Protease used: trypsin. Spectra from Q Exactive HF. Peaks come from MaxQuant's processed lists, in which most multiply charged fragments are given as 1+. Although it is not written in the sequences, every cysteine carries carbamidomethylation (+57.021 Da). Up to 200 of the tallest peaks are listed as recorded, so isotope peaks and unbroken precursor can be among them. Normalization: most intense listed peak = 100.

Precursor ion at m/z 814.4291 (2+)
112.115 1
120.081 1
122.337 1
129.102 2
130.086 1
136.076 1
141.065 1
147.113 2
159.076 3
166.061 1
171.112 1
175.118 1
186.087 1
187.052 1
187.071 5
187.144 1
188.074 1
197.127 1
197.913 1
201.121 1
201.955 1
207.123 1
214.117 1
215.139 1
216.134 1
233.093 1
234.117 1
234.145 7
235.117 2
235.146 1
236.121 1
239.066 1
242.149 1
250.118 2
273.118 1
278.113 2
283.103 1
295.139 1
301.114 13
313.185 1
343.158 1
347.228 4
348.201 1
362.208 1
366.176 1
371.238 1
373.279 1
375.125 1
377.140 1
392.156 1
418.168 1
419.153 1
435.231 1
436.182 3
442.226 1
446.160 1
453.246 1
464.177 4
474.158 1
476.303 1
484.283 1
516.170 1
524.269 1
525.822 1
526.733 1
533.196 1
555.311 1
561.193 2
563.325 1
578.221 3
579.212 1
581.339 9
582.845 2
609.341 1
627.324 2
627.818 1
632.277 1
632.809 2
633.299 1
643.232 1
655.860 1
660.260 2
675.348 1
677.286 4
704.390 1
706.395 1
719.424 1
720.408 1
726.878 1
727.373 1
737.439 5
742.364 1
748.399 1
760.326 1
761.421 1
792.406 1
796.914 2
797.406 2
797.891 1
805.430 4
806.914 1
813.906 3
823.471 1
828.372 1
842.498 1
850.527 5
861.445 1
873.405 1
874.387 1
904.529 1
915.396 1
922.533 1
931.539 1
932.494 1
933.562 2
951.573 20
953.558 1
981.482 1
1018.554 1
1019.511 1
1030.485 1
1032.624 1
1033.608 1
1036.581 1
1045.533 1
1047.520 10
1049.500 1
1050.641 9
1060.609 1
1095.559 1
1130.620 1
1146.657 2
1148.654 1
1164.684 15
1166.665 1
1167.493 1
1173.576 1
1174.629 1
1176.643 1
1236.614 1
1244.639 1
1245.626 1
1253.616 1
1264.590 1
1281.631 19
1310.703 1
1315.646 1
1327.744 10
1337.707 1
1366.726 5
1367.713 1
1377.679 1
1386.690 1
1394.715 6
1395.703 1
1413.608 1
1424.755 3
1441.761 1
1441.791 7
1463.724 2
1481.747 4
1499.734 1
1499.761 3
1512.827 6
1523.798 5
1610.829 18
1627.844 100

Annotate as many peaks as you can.
y1-H2O: 129.102
y1-NH3: 130.086
immonium Y: 136.076
y1: 147.113
a2: 159.076
int. AN: 186.087
b2: 187.071
int. TL-CO: 187.144
b2 isotope: 188.074
int. TL-H2O: 197.127
int. VT: 201.121
int. PH-CO: 207.123
int. NV: 214.117
int. TL: 215.139
y2-H2O: 216.134
y2: 234.145
int. PH: 235.117
y2 isotope: 235.146
int. PH isotope: 236.121
int. NY-CO: 250.118
a3: 273.118
int. NY: 278.113
b3-H2O: 283.103
b3: 301.114
y3: 347.228
int. PHI: 348.201
int. TLR: 371.238
int. NYN: 392.156
int. PHIS: 435.231
a4: 436.182
b4: 464.177
y4: 484.283
b9++: 524.269
y9++: 525.822
b5-NH3: 561.193
y5-H2O: 563.325
b5: 578.221
y5: 581.339
y10++: 582.845
b11-NH3++: 632.809
y11-NH3++: 655.860
b6-NH3: 660.260
b6: 677.286
y6-H2O: 719.424
y6-NH3: 720.408
y6: 737.439
y13-NH3++: 748.399
b7-H2O: 760.326
prec-H2O++: 805.430
y7: 850.527
b8-H2O: 873.405
b8-NH3: 874.387
y8-H2O: 933.562
y8: 951.573
b9-NH3: 1030.485
y9-H2O: 1032.624
y9-NH3: 1033.608
b9: 1047.520
y9: 1050.641
y10: 1164.684
b11: 1281.631
y11: 1327.744
a12: 1366.726
b12-NH3: 1377.679
b12: 1394.715
y12-NH3: 1424.755
y12: 1441.791
b13-H2O: 1463.724
b13: 1481.747
y13: 1512.827
prec: 1627.844

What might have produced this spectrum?
DANYNVTLRPHISK, 0.99

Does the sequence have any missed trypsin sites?
No missed sites.

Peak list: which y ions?
y1, y2, y3, y4, y5, y6, y7, y8, y9, y10, y11, y12 and y13.